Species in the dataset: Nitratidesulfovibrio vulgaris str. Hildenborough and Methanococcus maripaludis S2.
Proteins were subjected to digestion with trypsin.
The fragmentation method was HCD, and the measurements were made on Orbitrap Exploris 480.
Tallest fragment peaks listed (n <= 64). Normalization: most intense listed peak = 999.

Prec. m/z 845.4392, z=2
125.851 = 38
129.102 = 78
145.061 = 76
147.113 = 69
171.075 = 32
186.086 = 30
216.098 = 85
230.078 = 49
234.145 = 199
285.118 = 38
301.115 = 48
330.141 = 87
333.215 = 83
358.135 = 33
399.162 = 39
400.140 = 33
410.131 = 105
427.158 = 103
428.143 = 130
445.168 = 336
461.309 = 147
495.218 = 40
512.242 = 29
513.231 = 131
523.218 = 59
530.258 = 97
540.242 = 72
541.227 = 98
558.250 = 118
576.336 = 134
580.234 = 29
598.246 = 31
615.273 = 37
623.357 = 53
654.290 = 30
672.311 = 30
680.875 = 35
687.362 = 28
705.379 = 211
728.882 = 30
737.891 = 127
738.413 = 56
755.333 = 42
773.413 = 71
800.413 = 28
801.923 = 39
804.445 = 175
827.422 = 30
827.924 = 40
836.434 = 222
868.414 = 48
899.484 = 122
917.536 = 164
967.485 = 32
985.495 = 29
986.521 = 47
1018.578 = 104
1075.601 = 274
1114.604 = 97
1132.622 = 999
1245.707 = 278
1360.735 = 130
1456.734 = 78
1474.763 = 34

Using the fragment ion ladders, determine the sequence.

Precursor: m/z 845.4392; charge: 2+; neutral mass: 1688.864 Da.

y series | from C-terminus | start H2O + H+ (19.018):
y1 147.113: +128.095 = K
y2 234.145: +87.032 = S
y3 333.215: +99.070 = V
y4 461.309: +128.094 = K
y5 576.336: +115.027 = D
y6 705.379: +129.043 = E
y7 804.445: +99.066 = V
y8 917.536: +113.091 = L/I
y9 1018.578: +101.042 = T
y10 1075.601: +57.023 = G
y11 1132.622: +57.021 = G
y12 1245.707: +113.085 = L/I
y13 1360.735: +115.028 = D
What is left from the last y ion to MH+: 329.14 = a gap, left open

b series, N-terminal end first, starting from the mass of a proton (1.007):
b2 145.061: +144.054 = a gap consistent with G + S
b3 216.098: +71.037 = A
b4 330.141: +114.043 = N
b5 445.168: +115.027 = D
b6 558.250: +113.082 = L/I
b7 615.273: +57.023 = G
b ion 985.495: +370.222 = a gap, left open
b ion 1456.734: +471.239 = a gap, left open
Remainder from the last b ion to MH+ minus water: 215.13 = a gap consistent with K + S

Together the steps give <144.054>ANDLGGTLVEDKVSK, with each open stretch written as its mass. Any L could be I.

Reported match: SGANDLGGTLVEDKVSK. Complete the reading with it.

- SG: calculated 144.053, observed 144.054
Whole peptide: calculated 1688.858 Da, measured 1688.864.

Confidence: confident
Peak assignments: 147.113 -> y1; 234.145 -> y2; 333.215 -> y3; 461.309 -> y4; 576.336 -> y5; 705.379 -> y6; 804.445 -> y7; 917.536 -> y8; 1018.578 -> y9; 1075.601 -> y10; 1132.622 -> y11; 1245.707 -> y12; 623.357 -> y12++; 1360.735 -> y13; 680.875 -> y13++; 737.891 -> y14++; 773.413 -> y15++; 801.923 -> y16++; 145.061 -> b2; 216.098 -> b3; 330.141 -> b4; 445.168 -> b5; 558.250 -> b6; 615.273 -> b7; 985.495 -> b11; 1456.734 -> b15; 129.102 -> y1-H2O; 687.362 -> y6-H2O; 1114.604 -> y11-H2O; 427.158 -> b5-H2O; 428.143 -> b5-NH3; 540.242 -> b6-H2O; 541.227 -> b6-NH3; 598.246 -> b7-NH3; 654.290 -> b8-H2O; 755.333 -> b9-H2O; 868.414 -> b10-H2O; 967.485 -> b11-H2O; 530.258 -> a6; 836.434 -> precursor-H2O++; 186.086 -> internal AN; 230.078 -> internal ND; 301.115 -> internal AND; 358.135 -> internal GAND